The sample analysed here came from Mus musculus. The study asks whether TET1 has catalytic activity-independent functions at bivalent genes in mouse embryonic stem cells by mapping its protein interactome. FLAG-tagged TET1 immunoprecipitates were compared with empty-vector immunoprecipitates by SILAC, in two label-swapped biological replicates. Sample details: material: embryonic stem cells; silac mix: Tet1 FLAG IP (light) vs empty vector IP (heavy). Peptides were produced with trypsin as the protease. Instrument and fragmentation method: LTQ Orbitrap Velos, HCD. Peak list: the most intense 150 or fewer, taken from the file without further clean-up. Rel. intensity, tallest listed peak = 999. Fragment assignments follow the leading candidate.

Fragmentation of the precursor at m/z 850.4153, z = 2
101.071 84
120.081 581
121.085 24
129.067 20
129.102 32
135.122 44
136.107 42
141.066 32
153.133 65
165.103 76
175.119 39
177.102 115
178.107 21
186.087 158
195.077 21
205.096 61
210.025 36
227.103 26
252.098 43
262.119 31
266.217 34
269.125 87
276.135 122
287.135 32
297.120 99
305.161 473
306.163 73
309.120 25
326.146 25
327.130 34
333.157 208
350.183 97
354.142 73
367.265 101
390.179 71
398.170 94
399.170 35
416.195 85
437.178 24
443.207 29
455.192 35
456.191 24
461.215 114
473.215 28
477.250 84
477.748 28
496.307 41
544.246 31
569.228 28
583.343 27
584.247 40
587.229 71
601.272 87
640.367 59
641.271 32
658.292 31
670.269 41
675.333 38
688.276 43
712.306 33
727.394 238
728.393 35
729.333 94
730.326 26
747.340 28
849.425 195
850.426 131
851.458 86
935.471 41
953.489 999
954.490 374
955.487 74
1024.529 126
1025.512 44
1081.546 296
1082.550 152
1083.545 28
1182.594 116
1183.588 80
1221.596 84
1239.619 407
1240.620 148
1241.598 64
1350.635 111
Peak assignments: 101.071 -> a2+ | 120.081 -> imm. F | 121.085 -> imm. F isotope | 129.067 -> b2+ | 135.122 -> y1-H2O+ | 136.107 -> y1-NH3+ | 153.133 -> y1+ | 177.102 -> int. GF-CO | 178.107 -> int. GF-CO isotope | 186.087 -> b3+ | 205.096 -> int. GF | 227.103 -> int. PE | 262.119 -> int. GGF | 266.217 -> y2+ | 269.125 -> int. QGT-H2O | 276.135 -> int. FQ | 287.135 -> int. QGT | 305.161 -> a4+ | 306.163 -> a4+ isotope | 333.157 -> b4+ | 367.265 -> y3+ | 390.179 -> int. GGFQ | 443.207 -> b5-H2O+ | 461.215 -> b5+ | 477.250 -> y9++ | 477.748 -> y9++ isotope | 496.307 -> y4+ | 583.343 -> y5+ | 587.229 -> int. PESGSE | 601.272 -> b7-H2O+ | 640.367 -> y6+ | 658.292 -> b8-H2O+ | 675.333 -> y14-H2O++ | 727.394 -> y7+ | 728.393 -> y7+ isotope | 729.333 -> b9-H2O+ | 730.326 -> b9-NH3+ | 747.340 -> b9+ | 935.471 -> y9-H2O+ | 953.489 -> y9+ | 954.490 -> y9+ isotope | 955.487 -> y9+ 2nd isotope | 1024.529 -> y10+ | 1081.546 -> y11+ | 1082.550 -> y11+ isotope | 1083.545 -> y11+ 2nd isotope | 1182.594 -> y12+ | 1183.588 -> y12+ isotope | 1221.596 -> y13-H2O+ | 1239.619 -> y13+ | 1240.620 -> y13+ isotope | 1350.635 -> y14-NH3+
Likeliest peptide: AGGFQGTGAPESGSETLK(+6)
ID confidence: 99%
Other candidates: n/a
Modifications: a heavy SILAC label on K18
Chemical formula: C65[13C]6H112N20O28
Calculated monoisotopic mass: 1698.8156 Da
Mass error: +0.2 ppm
Bond coverage: 15 of 17
From protein: Sal-like protein 4 (Sall4, Q8BX22)
Protein positions: 540-557
Species: Mus musculus
Order not shown by the fragments: A1-G2, P10-E11